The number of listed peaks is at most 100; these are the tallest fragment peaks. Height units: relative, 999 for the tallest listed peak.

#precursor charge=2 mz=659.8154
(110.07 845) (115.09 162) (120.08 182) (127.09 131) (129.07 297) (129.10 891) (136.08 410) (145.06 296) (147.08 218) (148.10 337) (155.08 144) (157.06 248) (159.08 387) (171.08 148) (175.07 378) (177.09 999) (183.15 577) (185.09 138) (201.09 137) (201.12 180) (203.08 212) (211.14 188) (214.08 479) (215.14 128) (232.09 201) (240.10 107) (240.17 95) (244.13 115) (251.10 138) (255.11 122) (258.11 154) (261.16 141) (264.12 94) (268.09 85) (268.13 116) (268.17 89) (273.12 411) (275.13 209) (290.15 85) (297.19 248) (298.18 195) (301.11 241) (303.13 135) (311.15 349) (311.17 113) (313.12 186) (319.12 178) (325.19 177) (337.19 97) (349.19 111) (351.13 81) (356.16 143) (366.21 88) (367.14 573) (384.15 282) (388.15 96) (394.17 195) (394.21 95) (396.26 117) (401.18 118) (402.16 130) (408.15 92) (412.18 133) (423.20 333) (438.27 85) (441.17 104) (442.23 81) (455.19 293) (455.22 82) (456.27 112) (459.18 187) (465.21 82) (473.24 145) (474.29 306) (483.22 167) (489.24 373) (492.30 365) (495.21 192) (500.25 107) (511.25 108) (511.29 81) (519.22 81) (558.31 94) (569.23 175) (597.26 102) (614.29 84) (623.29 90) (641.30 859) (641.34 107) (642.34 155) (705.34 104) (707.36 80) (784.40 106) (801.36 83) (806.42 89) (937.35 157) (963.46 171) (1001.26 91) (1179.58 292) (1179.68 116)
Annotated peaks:
177.09,y2 +SA
264.12,y3 +S
495.21,y6 +SSG
705.34,y8 +PI
145.06,b2 +GS
273.12,b4 +GA
401.18,b5 +Q
500.25,b6 +V
614.29,b8 +GG
159.08,y2-H2O
303.13,y4-H2O
255.11,b4-H2O
384.15,b5-NH3
483.22,b6-NH3
597.26,b8-NH3
806.42,b10-H2O
Putative IDs:
1) GSGAQVGGPISSGSSA, probability 99%
Mods: none
Monoisotopic mass: 1317.6161 Da
Mass error: +0.1 ppm
Cleavages seen: 8 of 15
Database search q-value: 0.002
Observed mass: 1317.616 Da
Residues the ladder does not order: G1-S2, G3-A4, P9-I10, S11-G13, S15-A16

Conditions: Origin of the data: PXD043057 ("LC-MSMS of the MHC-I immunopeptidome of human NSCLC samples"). The sample was prepared from Homo sapiens. Experimental condition: material: lung tumor tissue; clinical group: non-small cell lung carcinoma; extract: MHC class I immunoprecipitation (W6/32), eluted peptides. The peptides were analyzed without enzymatic digestion. Instrument: orbitrap.